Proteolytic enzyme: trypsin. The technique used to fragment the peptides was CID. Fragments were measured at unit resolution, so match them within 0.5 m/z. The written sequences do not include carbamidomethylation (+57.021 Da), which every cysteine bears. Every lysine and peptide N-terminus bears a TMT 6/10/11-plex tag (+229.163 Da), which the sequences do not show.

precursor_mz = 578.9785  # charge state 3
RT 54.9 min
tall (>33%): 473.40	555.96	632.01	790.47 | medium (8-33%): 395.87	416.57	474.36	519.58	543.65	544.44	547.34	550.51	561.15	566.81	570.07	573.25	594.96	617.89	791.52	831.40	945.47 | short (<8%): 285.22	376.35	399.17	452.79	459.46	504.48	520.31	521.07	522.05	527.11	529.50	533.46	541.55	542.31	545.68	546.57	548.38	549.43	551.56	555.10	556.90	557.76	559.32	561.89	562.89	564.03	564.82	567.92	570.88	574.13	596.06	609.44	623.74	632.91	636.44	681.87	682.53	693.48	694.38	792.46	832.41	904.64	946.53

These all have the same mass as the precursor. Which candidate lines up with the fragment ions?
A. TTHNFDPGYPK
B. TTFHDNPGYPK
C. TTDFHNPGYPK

It is C, TTDFHNPGYPK. b and y ions that find a matching peak: 13 for A, 14 for B and 18 for C.

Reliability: 0.99
Identified fragments: y_1 at 376.35 | y_5(2+) at 395.87 | b_5(2+) at 416.57 | y_6(2+) at 452.79 | y_2 at 473.40 | y_2 iso1 at 474.36 | b_3 at 547.34 | b_3 iso1 at 548.38 | b_8(2+) at 550.51 | prec-H2O(3+) at 573.25 | y_8(2+) at 594.96 | b_9(2+) at 632.01 | y_3 at 636.44 | y_4 at 693.48 | b_4 at 694.38 | y_5 at 790.47 | y_5 iso1 at 791.52 | b_5 at 831.40 | b_5 iso1 at 832.41 | y_6 at 904.64 | b_6 at 945.47 | b_6 iso1 at 946.53